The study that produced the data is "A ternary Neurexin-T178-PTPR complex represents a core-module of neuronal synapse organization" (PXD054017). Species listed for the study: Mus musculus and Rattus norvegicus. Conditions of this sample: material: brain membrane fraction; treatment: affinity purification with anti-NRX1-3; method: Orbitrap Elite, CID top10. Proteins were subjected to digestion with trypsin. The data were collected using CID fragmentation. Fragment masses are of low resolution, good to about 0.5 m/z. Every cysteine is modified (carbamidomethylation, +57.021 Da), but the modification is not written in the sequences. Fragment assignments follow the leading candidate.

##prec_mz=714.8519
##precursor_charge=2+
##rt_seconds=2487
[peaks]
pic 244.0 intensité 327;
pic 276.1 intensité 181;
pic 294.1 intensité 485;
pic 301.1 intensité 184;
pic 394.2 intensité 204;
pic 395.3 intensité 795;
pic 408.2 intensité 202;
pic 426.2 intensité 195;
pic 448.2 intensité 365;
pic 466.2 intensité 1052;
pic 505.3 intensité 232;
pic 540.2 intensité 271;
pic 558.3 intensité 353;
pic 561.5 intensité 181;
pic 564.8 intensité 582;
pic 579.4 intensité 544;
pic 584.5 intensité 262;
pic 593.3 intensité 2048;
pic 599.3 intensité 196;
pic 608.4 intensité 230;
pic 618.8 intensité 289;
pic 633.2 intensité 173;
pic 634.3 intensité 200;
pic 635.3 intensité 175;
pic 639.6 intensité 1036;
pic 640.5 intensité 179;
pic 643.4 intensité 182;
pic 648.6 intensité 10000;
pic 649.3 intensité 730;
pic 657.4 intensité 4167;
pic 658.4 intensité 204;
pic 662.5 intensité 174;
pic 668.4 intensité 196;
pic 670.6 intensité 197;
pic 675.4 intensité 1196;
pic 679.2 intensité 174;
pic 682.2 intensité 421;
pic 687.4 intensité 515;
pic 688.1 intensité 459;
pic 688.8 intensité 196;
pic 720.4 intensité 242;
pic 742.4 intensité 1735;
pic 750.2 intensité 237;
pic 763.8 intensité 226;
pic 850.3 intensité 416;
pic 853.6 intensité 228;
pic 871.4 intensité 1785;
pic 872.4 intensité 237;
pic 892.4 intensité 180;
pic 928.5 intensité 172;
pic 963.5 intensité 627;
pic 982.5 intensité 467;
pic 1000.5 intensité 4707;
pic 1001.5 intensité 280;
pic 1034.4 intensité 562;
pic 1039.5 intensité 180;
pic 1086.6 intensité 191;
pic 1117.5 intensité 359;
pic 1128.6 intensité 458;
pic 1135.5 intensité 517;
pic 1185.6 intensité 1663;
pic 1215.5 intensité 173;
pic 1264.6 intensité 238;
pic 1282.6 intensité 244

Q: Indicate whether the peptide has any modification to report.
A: Nope.

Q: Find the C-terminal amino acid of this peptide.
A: It is lysine (K).

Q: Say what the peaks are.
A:
y2 +FK 294.1
y3 +T 395.3
y4 +A 466.2
y5 +I 579.4
y6 +Y 742.4
y7 +E 871.4
y8 +E 1000.5
y9 +K 1128.6
y9²⁺ 564.8
y10 +G 1185.6
y10²⁺ 593.3
y11²⁺ +Q 657.4
b2 +DQ 244.0
b3 +G 301.1
b5 +KE 558.3
b6 +E 687.4
b7 +Y 850.3
b8 +I 963.5
b9 +A 1034.4
b10 +T 1135.5
b11 +F 1282.6
y4-H2O 448.2
y7-H2O 853.6
y8-H2O 982.5
y11-H2O²⁺ 648.6
b5-H2O 540.2
b10-H2O 1117.5
b11-H2O 1264.6
y7 isotope 872.4
y8 isotope 1001.5

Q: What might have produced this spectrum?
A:
* DQGKEEYIATFK - 99%

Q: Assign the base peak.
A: You are looking at y11-H2O²⁺ at m/z 648.6, which corresponds to the last 11 residues (QGKEEYIATFK), charge 2+ after loss of water.